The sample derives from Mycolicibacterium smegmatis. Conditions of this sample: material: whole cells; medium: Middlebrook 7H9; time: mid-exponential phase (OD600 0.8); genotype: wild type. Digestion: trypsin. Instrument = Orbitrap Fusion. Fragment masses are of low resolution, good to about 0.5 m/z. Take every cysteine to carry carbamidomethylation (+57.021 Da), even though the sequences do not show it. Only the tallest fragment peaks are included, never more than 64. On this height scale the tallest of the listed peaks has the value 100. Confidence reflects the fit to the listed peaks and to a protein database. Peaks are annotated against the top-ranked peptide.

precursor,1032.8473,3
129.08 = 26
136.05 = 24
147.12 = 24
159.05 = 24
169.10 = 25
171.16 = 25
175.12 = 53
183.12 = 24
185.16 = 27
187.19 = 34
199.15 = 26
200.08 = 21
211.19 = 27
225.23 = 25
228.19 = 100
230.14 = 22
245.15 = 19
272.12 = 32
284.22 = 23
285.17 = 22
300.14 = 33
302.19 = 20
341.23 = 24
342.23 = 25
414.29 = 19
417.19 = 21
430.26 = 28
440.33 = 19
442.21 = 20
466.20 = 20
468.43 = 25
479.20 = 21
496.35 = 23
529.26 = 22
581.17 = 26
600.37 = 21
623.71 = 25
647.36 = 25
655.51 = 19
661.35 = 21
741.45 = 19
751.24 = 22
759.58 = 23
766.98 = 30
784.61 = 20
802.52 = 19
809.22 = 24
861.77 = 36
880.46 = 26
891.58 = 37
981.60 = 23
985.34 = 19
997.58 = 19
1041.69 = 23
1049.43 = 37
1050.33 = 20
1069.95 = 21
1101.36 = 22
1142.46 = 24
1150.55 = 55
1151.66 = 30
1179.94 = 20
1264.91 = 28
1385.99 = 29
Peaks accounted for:
| m/z | ion |
|---|---|
| 175.12 | y1 |
| 211.19 | b2-17 |
| 228.19 | b2 |
| 417.19 | y3 |
| 529.26 | y4-17 |
| 661.35 | y5 |
| 891.58 | y7 |
| 981.60 | y19(2+) |
| 1049.43 | y9 |
| 1050.33 | y9 M+1 |
| 1150.55 | y10 |
| 1151.66 | y10 M+1 |
| 1179.94 | y23(2+) |
| 1385.99 | y28(2+) |
Best candidate: LNVNGGAIAMGHPLGATGAMITGTMVDELER
Probability: 0.90
Calculated mass: 3095.5202 Da
Backbone bonds with an ion: 10 of 30
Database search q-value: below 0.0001
Neutral mass: 3095.520 Da